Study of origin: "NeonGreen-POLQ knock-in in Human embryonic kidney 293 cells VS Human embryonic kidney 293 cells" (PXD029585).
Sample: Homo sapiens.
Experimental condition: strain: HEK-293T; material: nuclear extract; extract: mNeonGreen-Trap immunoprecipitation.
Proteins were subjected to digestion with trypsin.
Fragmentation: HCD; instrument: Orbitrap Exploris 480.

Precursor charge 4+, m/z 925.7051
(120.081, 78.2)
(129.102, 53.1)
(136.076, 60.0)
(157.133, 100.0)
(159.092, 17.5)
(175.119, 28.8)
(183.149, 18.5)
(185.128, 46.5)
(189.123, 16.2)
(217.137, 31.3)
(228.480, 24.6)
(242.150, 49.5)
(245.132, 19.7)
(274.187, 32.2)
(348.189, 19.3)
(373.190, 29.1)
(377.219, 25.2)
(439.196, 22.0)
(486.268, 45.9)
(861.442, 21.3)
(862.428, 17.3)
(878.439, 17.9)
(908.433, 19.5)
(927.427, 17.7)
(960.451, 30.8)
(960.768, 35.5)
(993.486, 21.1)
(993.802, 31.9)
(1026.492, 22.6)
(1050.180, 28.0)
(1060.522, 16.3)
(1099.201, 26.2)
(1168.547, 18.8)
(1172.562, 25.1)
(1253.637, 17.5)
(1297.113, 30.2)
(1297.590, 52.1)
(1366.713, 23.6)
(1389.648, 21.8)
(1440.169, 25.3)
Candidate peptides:
#1 ALGYFAVVTGKGNSSESIEAIREYEEEFFQNSK (strong, 90%)
Mods: none; Formula: C165H247N41O56; Cleavages seen: 10 of 32; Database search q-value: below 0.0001
Interpreted peaks: {"120.081": "F immonium", "129.102": "y1-H2O", "136.076": "Y immonium", "157.133": "a2", "185.128": "b2", "242.150": "b3", "348.189": "y3", "439.196": "internal-GYFA", "960.451": "y25+++", "993.486": "y26+++", "1026.492": "b28+++", "1050.180": "y28+++", "1099.201": "y29+++", "1172.562": "y31+++", "1297.113": "y22++", "1389.648": "y24++", "1440.169": "y25++"}